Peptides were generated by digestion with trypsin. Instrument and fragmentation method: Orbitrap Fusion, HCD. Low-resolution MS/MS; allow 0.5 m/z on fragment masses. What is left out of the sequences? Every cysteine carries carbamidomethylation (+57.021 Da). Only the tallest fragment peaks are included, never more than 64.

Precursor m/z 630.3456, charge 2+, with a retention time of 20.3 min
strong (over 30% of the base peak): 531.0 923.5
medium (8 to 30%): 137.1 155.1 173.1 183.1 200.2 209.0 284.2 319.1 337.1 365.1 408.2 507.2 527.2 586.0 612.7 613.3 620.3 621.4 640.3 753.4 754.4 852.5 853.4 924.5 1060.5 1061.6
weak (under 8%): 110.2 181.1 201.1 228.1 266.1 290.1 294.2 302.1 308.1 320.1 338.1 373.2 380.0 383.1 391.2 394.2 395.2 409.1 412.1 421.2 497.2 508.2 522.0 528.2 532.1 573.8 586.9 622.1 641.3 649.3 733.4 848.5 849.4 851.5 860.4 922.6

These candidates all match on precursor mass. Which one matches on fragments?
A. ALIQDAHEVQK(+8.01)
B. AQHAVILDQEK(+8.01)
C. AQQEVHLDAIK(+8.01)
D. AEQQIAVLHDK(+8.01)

The answer is B. Matches (b and y ions) = 2 for A, 17 for B, 6 for C and 4 for D.

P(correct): 99%
Explained peaks: y1 (155.1) | y2 (284.2) | y3 (412.1) | y4 (527.2) | y5 (640.3) | y6 (753.4) | y7 (852.5) | y8 (923.5) | y9 (1060.5) | y9(2+) (531.0) | b2 (200.2) | b3 (337.1) | b4 (408.2) | b5 (507.2) | b6 (620.3) | b7 (733.4) | b8 (848.5) | y1-18 (137.1) | y2-18 (266.1) | y3-18 (394.2) | y3-17 (395.2) | y10-18(2+) (586.0) | b2-17 (183.1) | b3-18 (319.1) | b4-17 (391.2) | precursor-18(2+) (621.4) | H immonium (110.2) | b4 M+1 (409.1) | b5 M+1 (508.2) | y4 M+1 (528.2) | y5 M+1 (641.3) | y6 M+1 (754.4) | y7 M+1 (853.4) | y8 M+1 (924.5) | y9 M+1 (1061.6)